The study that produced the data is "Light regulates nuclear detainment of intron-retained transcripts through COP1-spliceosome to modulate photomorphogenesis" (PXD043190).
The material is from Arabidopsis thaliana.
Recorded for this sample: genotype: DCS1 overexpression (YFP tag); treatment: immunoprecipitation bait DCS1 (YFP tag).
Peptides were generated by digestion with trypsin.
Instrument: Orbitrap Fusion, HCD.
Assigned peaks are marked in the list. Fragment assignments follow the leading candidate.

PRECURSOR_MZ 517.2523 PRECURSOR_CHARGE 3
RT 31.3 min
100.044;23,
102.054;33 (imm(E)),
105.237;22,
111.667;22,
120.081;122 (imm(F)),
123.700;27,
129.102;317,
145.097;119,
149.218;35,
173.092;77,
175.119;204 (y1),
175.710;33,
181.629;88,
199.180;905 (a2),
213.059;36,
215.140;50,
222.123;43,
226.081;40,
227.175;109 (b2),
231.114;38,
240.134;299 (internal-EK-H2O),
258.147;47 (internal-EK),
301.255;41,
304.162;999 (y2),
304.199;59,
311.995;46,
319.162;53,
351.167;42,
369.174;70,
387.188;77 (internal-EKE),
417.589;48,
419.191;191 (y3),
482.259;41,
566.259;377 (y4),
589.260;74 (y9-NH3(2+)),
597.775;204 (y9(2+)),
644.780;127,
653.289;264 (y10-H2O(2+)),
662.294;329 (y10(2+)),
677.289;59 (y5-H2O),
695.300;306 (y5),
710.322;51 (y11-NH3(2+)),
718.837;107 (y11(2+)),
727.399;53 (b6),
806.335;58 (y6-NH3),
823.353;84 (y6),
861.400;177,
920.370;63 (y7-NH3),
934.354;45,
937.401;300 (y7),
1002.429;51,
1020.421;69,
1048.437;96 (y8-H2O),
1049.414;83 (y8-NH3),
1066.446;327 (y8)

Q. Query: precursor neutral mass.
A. The m/z less the proton mass (1.00728), all multiplied by 3, is 1548.735 Da.

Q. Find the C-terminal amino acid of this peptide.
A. It is arginine (R).

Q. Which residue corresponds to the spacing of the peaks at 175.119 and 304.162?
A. For a gap of 129.043, the match is glutamate (E), with residue mass 129.043.

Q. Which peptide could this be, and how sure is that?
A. LIEKENQEFDER
Estimated confidence: high, 99%

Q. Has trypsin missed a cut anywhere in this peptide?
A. Yes: after K4 (1 in all).

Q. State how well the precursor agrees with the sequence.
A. The m/z calculates to 517.2546, so the error is -4.5 ppm.